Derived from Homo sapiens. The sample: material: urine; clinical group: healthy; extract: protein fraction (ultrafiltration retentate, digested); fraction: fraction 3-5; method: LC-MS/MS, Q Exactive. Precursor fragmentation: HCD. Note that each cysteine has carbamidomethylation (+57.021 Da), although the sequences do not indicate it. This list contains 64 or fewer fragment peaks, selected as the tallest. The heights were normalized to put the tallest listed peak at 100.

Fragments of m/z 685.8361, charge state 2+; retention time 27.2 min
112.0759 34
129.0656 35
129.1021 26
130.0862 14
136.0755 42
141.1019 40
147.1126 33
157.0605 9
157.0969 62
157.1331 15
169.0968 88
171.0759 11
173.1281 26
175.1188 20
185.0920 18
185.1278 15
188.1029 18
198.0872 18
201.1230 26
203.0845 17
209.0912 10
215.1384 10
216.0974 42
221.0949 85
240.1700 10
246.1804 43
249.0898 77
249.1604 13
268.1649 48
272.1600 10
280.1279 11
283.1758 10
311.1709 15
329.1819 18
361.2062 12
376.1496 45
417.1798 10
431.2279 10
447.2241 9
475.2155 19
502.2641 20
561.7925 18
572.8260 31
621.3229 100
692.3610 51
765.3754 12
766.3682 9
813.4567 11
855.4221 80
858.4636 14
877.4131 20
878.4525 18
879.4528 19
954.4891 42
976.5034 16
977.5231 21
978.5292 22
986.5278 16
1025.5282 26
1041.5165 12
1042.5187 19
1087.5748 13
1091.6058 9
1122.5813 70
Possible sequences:
1. M(ox)TPAVYAPYDVK 99%
Elemental formula: C63H95N13O19S | Precursor mass error: -0.8 ppm | Cleavages seen: 9 of 11 | Protein: Neural cell adhesion molecule L1-like protein (CHL1, O00533) | Position in protein: 773-784 | Organism: Homo sapiens | Residues whose order the peaks leave open: M1-T2, P8-Y9
Marked peaks: 129.1021 y1-18 | 130.0862 y1-17 | 136.0755 imm(Y) | 141.1019 int. PA-28 | 147.1126 y1 | 169.0968 int. PA | 185.0920 b2-64 | 221.0949 a2 | 246.1804 y2 | 249.0898 b2 | 268.1649 int. PAV | 361.2062 y3 | 376.1496 int. PYD | 417.1798 b4 | 431.2279 int. PAVY | 475.2155 int. PYDV | 502.2641 int. PAVYA | 561.7925 y10^2 | 621.3229 y5 | 692.3610 y6 | 855.4221 y7 | 954.4891 y8 | 1025.5282 y9 | 1122.5813 y10